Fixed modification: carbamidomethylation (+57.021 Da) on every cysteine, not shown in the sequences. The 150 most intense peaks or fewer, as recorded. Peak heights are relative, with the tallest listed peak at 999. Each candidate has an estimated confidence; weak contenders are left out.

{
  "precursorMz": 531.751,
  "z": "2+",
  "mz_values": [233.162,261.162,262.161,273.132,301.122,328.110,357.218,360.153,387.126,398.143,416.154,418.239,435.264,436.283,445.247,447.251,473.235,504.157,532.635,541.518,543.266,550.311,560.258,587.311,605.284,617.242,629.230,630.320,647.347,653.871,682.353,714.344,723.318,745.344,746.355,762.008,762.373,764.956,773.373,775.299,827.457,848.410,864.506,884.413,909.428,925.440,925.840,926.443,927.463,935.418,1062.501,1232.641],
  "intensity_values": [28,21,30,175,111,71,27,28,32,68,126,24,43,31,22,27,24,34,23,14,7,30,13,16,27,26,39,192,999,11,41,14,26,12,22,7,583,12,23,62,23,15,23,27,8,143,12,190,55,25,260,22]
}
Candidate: HYDPDFLR (prob. 99%)
PTMs: none; Elemental formula: C49H67N13O14; Backbone bonds with an ion: 5 of 7; Neutral mass: 1061.487 Da; Residues the ladder does not order: P4-D5, L7-R8
Fragment ions: 647.347 [y5], 762.373 [y6], 630.320 [y5-NH3], 273.132 [a2], 925.440 [y7], 416.154 [b3], 328.110 [internal-DPD], 398.143 [b3-H2O], 775.299 [b6], 435.264 [y3], 360.153 [internal-PDF], 473.235 [internal-PDFL], 418.239 [y3-NH3], 745.344 [y6-NH3]

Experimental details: The material is from Mus musculus. Conditions of this sample: material: sperm from caudal epididymis; time: 8 weeks old; multiplexed genotypes: Tmem232 knockout and wild type. The proteins had been digested by trypsin. Measurements were performed with timsTOF Pro as the instrument. These are deconvoluted peaks, so an ion of higher charge, the precursor included, can appear at its 1+ m/z.